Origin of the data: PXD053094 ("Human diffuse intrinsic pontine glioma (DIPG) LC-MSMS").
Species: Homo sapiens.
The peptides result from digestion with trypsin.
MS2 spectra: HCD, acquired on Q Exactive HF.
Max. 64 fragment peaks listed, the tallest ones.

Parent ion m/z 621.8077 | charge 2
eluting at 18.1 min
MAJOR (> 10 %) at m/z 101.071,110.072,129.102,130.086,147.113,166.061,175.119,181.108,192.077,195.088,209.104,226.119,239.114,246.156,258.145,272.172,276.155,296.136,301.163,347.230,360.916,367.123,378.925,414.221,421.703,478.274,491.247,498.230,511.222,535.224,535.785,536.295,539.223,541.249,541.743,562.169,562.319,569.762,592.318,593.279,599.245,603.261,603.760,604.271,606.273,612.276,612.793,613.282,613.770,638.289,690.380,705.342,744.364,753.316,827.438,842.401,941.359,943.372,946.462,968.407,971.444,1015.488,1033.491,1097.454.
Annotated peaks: 101.071 is imm. Q, 110.072 is imm. H, 129.102 is y1-18, 130.086 is y1-17, 147.113 is y1, 347.230 is y3, 414.221 is y7^2, 478.274 is y8^2, 535.224 is b5-18, 535.785 is y9^2, 562.319 is y5, 690.380 is y6, 827.438 is y7
Putative IDs:
- GDDKHQSQSLK (0.99)
PTMs: none; Chemical formula: C50H83N17O20; Monoisotopic mass: 1241.6000 Da; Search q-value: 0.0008; From protein: Protein LIAT1 (LIAT1, Q6ZQX7); Residues: 100-110; Residues the ladder does not order: G1-D2, S7-Q8, S9-L10